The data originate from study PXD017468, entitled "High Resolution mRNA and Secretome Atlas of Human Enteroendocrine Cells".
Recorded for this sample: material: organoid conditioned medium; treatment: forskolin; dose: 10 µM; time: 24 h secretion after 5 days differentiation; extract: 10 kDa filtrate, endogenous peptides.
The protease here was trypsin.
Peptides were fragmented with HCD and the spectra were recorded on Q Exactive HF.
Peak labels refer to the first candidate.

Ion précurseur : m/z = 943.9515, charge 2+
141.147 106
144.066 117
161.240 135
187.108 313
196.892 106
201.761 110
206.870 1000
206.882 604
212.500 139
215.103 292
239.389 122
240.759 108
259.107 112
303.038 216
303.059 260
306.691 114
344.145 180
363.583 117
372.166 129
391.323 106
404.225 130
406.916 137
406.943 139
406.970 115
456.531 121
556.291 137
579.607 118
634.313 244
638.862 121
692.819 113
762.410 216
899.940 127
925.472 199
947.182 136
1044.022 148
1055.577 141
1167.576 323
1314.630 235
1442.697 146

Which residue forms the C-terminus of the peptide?
Arginine, written R.

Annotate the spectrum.
a2 187.108
b2 215.103
b3 344.145
y4 404.225
y6 634.313
y7 762.410
y8 925.472
y10 1167.576
y11 1314.630
y12 1442.697

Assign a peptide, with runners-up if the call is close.
1. DVETQFNQYKTEAASR (99%)

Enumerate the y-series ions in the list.
y4, y6, y7, y8, y10, y11 and y12.